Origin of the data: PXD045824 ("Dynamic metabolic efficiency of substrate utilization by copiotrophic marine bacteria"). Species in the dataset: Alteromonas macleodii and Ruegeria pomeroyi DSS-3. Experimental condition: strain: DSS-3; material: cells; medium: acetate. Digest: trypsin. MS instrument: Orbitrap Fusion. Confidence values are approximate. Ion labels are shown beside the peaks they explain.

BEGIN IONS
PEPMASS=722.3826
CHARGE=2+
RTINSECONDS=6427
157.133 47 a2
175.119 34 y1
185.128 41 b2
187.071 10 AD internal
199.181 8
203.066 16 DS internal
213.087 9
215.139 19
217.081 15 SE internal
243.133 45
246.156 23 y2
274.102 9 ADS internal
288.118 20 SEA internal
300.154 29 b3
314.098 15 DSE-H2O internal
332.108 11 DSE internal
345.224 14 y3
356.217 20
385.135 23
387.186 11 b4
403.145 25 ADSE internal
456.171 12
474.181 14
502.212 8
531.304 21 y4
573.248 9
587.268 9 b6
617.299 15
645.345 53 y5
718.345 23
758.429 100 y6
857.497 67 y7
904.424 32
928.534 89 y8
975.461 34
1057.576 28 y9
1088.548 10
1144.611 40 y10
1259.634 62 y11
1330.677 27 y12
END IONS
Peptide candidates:
1) IADSEAVLNWVAR	high, 99%
Modifications: none | Formula: C64H102N18O20 | Monoisotopic mass: 1442.7518 Da | Error: -0.8 ppm | Cleavages seen: 12 of 12 | From protein: DUF374 domain-containing protein (SPO0729, Q5LVH2) | Measured neutral mass: 1442.751 Da | Order not shown by the fragments: none
Likely interfering peptide: LELLAWTGEQGAR, 2+, precursor 722.38. Ions: b2 243.133, b3 356.217, y6 617.299, y7 718.345, y8 904.424, y9 975.461, y10 1088.548